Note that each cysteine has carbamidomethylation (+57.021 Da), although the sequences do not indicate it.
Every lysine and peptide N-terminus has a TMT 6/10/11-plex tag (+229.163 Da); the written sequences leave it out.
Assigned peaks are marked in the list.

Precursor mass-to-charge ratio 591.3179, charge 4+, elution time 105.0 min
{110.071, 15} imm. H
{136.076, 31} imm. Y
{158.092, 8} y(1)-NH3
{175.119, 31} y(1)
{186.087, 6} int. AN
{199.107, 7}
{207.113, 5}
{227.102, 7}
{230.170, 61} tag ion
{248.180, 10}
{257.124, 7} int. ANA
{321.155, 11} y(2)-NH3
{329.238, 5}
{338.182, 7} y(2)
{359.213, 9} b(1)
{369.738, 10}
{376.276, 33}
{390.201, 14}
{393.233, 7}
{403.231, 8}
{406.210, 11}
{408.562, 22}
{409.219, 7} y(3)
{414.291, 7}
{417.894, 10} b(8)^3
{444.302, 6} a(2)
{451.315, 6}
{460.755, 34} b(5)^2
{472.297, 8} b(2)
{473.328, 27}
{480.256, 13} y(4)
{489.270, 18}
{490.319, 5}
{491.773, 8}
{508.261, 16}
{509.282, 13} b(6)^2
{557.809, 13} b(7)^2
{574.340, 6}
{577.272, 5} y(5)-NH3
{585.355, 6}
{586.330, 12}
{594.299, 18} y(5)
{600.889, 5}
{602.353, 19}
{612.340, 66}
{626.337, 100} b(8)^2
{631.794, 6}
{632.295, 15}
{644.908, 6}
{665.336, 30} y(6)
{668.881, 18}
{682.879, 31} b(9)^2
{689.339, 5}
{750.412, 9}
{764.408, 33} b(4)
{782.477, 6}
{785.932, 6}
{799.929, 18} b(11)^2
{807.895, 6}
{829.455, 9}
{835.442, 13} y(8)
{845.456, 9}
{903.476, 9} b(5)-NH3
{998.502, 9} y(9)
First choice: ELYERPPHLYAVANAAYR [confident, 99%]
Formula: C106[13C]4H165N28[15N]O29
Monoisotopic mass: 2361.2433 Da
Cleavages seen: 16 of 17
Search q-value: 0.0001
Neutral mass: 2361.242 Da
Order taken from the database: Y3-E4

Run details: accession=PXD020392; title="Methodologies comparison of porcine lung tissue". The sample is from Sus scrofa domesticus. Conditions of this sample: material: lung tissue; tmt mix: control and hydrogen sulfide inhalation lung samples; fraction: fraction 4. The sample was digested using trypsin. Run on Orbitrap Fusion Lumos, fragmented with HCD.